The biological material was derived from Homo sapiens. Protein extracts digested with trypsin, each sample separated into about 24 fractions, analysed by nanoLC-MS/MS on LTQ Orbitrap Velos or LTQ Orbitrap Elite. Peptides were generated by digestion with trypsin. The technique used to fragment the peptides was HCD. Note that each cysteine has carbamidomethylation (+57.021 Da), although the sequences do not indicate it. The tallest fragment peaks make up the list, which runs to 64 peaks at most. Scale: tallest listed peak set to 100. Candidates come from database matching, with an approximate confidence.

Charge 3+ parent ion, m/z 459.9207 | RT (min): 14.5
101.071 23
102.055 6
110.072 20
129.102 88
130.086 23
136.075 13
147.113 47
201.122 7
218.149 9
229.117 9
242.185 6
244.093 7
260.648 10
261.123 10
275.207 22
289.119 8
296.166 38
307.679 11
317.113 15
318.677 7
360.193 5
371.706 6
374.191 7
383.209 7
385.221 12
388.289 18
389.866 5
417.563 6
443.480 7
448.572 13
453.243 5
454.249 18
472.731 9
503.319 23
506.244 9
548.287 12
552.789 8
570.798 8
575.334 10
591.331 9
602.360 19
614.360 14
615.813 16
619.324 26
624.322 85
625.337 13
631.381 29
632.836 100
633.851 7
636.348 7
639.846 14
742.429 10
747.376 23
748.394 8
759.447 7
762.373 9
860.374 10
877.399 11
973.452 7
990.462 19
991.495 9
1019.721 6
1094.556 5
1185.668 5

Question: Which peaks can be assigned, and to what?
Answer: y1 +K = 147.11; y2 +K = 275.21; y3 +L = 388.29; y4 +D = 503.32; y5 +Q = 631.38; y6 +Q = 759.45; y10²⁺ = 632.84; b2 +ID = 229.12; b3 +R = 385.22; b4 +Y = 548.29; b5 +A = 619.32; b6 +Q = 747.38; b6²⁺ = 374.19; b8 +QD = 990.46; y1-H2O = 129.10; y1-NH3 = 130.09; y5-NH3 = 614.36; y5-NH3²⁺ = 307.68; y6-NH3²⁺ = 371.71; y10-NH3²⁺ = 624.32; b8-NH3 = 973.45; a2 = 201.12; p-NH3³⁺ = 454.25; internal LK = 242.19; internal QD = 244.09; immonium Q = 101.07; immonium Y = 136.08

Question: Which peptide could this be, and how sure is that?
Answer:
1. IDRYAQQDLKK - 99%

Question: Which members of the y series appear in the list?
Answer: y1, y2, y3, y4, y5, y6 and y10.

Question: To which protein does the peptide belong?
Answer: Tetraspanin-4 (TSPAN4, O14817), residues 111 to 121.

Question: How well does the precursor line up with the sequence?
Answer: Calculated m/z: 459.9210; error: -0.7 ppm.

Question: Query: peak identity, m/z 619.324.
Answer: m/z 619.324 = b5; the first 5 residues (IDRYA), charge 1+.